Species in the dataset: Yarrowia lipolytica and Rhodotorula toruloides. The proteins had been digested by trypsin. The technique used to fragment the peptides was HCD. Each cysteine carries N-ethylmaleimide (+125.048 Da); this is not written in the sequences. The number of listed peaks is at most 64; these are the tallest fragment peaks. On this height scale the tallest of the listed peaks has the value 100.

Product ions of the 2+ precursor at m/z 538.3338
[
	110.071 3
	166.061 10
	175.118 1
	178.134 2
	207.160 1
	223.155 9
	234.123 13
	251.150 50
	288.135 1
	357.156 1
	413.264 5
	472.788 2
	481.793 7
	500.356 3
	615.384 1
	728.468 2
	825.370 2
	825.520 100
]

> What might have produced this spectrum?
- LHPLDLLVR	0.99

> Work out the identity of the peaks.
825.520 -> y(7); 251.150 -> b(2); 223.155 -> a(2); 481.793 -> y(8) 2+; 413.264 -> y(7) 2+; 110.071 -> imm(H); 500.356 -> y(4); 728.468 -> y(6); 472.788 -> y(8)-H2O 2+; 175.118 -> y(1); 615.384 -> y(5)

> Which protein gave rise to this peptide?
RHTO0S16e03950g1_1 (RHTO0S_16e03950g, A0A061BFU5, Rhodotorula toruloides), residues 396 to 404 (other genes whose proteins hold it: 3).